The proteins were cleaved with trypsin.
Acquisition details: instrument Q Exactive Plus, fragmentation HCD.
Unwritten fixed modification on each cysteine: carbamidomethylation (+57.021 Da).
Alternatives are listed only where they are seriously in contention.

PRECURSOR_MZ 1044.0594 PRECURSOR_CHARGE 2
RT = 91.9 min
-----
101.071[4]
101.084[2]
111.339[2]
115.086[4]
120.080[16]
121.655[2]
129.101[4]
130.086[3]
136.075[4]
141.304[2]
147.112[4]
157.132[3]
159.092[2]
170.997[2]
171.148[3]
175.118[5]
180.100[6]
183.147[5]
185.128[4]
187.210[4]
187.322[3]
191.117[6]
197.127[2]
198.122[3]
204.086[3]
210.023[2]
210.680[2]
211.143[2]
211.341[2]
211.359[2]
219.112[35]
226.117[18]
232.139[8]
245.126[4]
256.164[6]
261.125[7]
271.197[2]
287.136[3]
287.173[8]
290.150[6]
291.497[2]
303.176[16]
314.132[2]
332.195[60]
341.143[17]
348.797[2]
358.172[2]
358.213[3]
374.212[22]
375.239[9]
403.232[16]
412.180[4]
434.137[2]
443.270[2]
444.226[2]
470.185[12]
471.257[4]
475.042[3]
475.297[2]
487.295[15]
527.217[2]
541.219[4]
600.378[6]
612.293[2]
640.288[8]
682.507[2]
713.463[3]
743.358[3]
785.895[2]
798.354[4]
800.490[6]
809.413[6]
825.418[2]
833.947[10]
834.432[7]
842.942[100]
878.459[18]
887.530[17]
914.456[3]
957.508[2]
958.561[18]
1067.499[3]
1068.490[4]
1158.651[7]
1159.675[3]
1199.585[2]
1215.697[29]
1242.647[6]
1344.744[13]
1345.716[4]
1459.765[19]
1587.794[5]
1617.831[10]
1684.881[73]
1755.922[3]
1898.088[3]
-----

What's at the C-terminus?
That is arginine (R).

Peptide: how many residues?
The peptide has 21 residues.

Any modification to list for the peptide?
Negative.

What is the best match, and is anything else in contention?
FALAPQDEGLSASSLLLAAGR, confident

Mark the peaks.
Q immonium at 101.071, F immonium at 120.080, internal-AL-CO at 157.132, y1 at 175.118, internal-AL at 185.128, a2 at 191.117, internal-PQ-CO at 198.122, b2 at 219.112, internal-PQ at 226.117, y2 at 232.139, internal-ALA at 256.164, y3 at 303.176, b3 at 332.195, internal-PQD at 341.143, y4 at 374.212, a4 at 375.239, b4 at 403.232, internal-APQD at 412.180, internal-PQDE at 470.185, y5 at 487.295, y6 at 600.378, internal-PQDEGL at 640.288, y7 at 713.463, y16-NH3²⁺ at 785.895, y8 at 800.490, y17-NH3²⁺ at 834.432, y17²⁺ at 842.942, y18²⁺ at 878.459, y9 at 887.530, y10 at 958.561, y13 at 1215.697, y14 at 1344.744, y15 at 1459.765, y17 at 1684.881, y18 at 1755.922

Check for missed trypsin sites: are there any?
It has none.

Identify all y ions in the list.
y1, y2, y3, y4, y5, y6, y7, y8, y9, y10, y13, y14, y15, y17 and y18.

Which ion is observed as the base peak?
m/z 842.942 is y17²⁺: the last 17 residues (PQDEGLSASSLLLAAGR), charge 2+.

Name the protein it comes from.
Protein MON2 homolog (Mp_6g05240, A0AAF6BNR1), residues 564 to 584 (other genes whose proteins hold it: 1).